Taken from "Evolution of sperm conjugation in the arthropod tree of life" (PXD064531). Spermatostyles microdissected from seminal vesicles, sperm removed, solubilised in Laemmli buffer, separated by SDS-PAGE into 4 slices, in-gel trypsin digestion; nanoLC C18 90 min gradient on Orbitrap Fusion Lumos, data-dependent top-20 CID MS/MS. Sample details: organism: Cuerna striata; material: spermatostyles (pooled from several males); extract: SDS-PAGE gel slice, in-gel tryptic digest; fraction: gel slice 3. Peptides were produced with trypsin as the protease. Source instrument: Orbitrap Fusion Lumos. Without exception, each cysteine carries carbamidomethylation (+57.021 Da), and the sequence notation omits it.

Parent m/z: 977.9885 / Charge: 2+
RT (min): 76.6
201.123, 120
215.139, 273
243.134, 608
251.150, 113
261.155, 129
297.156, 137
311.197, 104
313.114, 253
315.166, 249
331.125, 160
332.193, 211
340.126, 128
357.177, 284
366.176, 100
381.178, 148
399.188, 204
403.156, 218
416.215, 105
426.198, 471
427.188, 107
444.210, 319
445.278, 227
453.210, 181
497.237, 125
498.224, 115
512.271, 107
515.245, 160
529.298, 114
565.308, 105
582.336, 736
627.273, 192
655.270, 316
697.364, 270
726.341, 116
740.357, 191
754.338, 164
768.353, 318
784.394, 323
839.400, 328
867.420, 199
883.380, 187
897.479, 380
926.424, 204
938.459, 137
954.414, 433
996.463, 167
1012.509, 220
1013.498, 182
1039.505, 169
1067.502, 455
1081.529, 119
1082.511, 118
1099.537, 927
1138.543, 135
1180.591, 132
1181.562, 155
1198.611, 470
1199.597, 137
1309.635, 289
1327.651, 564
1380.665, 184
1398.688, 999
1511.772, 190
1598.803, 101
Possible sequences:
* IENSLAEVSDLSDHLANK	99%
Modifications: none; Calculated monoisotopic mass: 1953.9643 Da; Matched intensity: 64%; Precursor neutral mass: 1953.962 Da
Ions assigned: {"internal-SL": 201.123, "a2+": 215.139, "b2+": 243.134, "internal-HL": 251.150, "y2+": 261.155, "internal-ENS-H2O": 313.114, "y3-NH3+": 315.166, "internal-ENS": 331.125, "y3+": 332.193, "internal-SDH": 340.126, "b3+": 357.177, "internal-DHL": 366.176, "a4+": 416.215, "b4-H2O+": 426.198, "b4+": 444.210, "y4+": 445.278, "internal-LSDH": 453.210, "y5-NH3+": 565.308, "y5+": 582.336, "y6+": 697.364, "y7+": 784.394, "y8+": 897.479, "y9+": 1012.509, "y10-H2O+": 1081.529, "y10-NH3+": 1082.511, "y10+": 1099.537, "y11-H2O+": 1180.591, "y11+": 1198.611, "y12-H2O+": 1309.635, "y12+": 1327.651, "y13-H2O+": 1380.665, "y13+": 1398.688, "y14+": 1511.772, "y15+": 1598.803}